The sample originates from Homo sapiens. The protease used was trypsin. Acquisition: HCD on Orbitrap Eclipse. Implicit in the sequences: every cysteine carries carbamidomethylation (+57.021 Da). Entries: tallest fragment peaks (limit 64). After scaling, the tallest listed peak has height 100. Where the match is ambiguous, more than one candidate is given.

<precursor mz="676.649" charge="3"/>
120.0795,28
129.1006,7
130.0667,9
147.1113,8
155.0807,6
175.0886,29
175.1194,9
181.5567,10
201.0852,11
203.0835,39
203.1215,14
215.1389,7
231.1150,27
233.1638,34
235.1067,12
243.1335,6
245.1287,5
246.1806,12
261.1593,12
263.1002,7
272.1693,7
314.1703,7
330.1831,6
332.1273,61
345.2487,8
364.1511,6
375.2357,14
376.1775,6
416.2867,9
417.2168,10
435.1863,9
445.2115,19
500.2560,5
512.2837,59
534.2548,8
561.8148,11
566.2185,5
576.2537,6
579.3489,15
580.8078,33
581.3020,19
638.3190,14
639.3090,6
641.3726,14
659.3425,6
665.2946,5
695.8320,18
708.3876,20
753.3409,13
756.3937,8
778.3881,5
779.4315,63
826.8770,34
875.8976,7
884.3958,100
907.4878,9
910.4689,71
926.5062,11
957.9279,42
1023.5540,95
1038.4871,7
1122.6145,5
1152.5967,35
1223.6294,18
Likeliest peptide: IFDFDDDGTLNREDLSR
Probability correct: 0.99
Elemental formula: C86H130N24O33
Calculated monoisotopic mass: 2026.9232 Da
Share of listed intensity explained: 29%
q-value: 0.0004
Stretches of unproven order: G8-D14, L15-S16
What each peak is:
120.0795,28 immonium F
129.1006,7 ?
130.0667,9 ?
147.1113,8 ?
155.0807,6 ?
175.0886,29 ?
175.1194,9 y1
181.5567,10 ?
201.0852,11 ?
203.0835,39 ?
203.1215,14 ?
215.1389,7 ?
231.1150,27 ?
233.1638,34 a2
235.1067,12 ?
243.1335,6 ?
245.1287,5 y2-17
246.1806,12 ?
261.1593,12 b2
263.1002,7 ?
272.1693,7 ?
314.1703,7 ?
330.1831,6 ?
332.1273,61 ?
345.2487,8 ?
364.1511,6 ?
375.2357,14 y3
376.1775,6 ?
416.2867,9 ?
417.2168,10 ?
435.1863,9 ?
445.2115,19 ?
500.2560,5 ?
512.2837,59 ?
534.2548,8 ?
561.8148,11 ?
566.2185,5 ?
576.2537,6 ?
579.3489,15 ?
580.8078,33 y10^2
581.3020,19 ?
638.3190,14 y11^2
639.3090,6 ?
641.3726,14 ?
659.3425,6 ?
665.2946,5 ?
695.8320,18 y12^2
708.3876,20 ?
753.3409,13 y13^2
756.3937,8 ?
778.3881,5 ?
779.4315,63 ?
826.8770,34 y14^2
875.8976,7 ?
884.3958,100 y15^2
907.4878,9 ?
910.4689,71 ?
926.5062,11 ?
957.9279,42 y16^2
1023.5540,95 ?
1038.4871,7 ?
1122.6145,5 ?
1152.5967,35 ?
1223.6294,18 ?